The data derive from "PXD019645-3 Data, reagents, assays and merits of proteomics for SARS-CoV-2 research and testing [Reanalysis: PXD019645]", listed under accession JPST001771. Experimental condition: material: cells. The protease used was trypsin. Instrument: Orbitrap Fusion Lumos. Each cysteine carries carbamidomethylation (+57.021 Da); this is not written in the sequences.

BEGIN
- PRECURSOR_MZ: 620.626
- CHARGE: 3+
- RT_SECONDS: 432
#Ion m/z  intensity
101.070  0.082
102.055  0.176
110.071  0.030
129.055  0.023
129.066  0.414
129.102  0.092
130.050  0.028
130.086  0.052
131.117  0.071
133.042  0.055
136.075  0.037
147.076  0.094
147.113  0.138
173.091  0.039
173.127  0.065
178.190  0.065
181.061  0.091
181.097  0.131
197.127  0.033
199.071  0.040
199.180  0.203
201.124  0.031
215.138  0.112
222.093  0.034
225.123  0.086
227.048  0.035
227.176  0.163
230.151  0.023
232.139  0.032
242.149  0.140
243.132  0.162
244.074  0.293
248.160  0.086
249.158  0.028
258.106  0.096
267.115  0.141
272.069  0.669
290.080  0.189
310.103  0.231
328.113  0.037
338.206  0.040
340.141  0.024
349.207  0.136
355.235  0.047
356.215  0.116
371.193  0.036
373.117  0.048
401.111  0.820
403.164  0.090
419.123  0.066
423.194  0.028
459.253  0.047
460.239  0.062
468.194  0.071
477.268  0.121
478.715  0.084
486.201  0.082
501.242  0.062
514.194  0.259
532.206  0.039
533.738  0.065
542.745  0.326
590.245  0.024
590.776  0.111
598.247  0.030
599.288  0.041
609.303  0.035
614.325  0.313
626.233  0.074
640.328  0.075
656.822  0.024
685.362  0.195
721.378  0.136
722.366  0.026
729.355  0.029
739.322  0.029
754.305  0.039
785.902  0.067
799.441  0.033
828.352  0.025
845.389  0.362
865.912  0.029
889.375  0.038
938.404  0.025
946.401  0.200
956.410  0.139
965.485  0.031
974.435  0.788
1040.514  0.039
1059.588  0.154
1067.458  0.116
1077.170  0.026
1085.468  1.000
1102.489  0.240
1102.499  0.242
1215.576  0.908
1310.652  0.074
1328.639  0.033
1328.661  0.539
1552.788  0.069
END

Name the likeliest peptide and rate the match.
1. ECELLLQECAHQTTK 99%

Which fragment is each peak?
{"147.113": "y1", "248.160": "y2", "349.207": "y3", "477.268": "y4", "614.325": "y5", "685.362": "y6", "845.389": "y7", "974.435": "y8", "1102.499": "y9", "1215.576": "y10", "1328.661": "y11", "721.378": "y12++", "785.902": "y13++", "865.912": "y14++", "290.080": "b2", "419.123": "b3", "532.206": "b4", "129.102": "y1-H2O", "130.086": "y1-NH3", "230.151": "y2-H2O", "459.253": "y4-H2O", "460.239": "y4-NH3", "478.715": "y8-H2O++", "1085.468": "y9-NH3", "542.745": "y9-H2O++", "599.288": "y10-H2O++", "1310.652": "y11-H2O", "1552.788": "y13-H2O", "272.069": "b2-H2O", "401.111": "b3-H2O", "514.194": "b4-H2O", "102.055": "a1", "199.180": "int(LL-CO)", "215.138": "int(EL-CO)", "225.123": "int(EL-H2O)", "227.176": "int(LL)", "242.149": "int(LQ)", "243.132": "int(EL)", "258.106": "int(QE)", "338.206": "int(ELL-H2O)", "355.235": "int(LLQ)", "356.215": "int(ELL)", "371.193": "int(LQE)", "403.164": "int(CEL)", "101.070": "immonium Q", "110.071": "immonium H", "133.042": "immonium C(cam)"}

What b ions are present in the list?
b2, b3 and b4.